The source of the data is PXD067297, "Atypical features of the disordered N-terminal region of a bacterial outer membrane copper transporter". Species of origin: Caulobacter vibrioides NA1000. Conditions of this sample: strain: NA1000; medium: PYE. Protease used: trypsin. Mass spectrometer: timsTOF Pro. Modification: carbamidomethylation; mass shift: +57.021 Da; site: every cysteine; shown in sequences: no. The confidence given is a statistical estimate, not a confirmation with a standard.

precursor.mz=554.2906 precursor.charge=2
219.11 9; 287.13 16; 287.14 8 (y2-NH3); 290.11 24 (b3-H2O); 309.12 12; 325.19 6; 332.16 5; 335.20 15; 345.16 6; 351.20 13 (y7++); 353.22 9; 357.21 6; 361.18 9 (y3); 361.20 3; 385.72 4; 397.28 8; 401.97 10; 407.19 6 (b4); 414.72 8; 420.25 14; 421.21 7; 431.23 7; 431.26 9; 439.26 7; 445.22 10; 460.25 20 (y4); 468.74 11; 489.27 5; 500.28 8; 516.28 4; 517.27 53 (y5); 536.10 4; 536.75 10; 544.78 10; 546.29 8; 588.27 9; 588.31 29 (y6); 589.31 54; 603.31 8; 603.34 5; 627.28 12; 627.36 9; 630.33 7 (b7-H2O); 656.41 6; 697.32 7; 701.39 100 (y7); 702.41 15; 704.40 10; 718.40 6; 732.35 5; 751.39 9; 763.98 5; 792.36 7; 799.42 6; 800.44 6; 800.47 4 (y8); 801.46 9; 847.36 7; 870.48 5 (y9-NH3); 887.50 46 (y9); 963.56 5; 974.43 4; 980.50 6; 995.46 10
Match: GYSVLAGVGER
Match probability: 99%
Theoretical neutral mass: 1106.5720 Da | Precursor mass error: -4.8 ppm | Intensity explained: 42% | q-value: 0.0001 | Observed mass: 1106.567 Da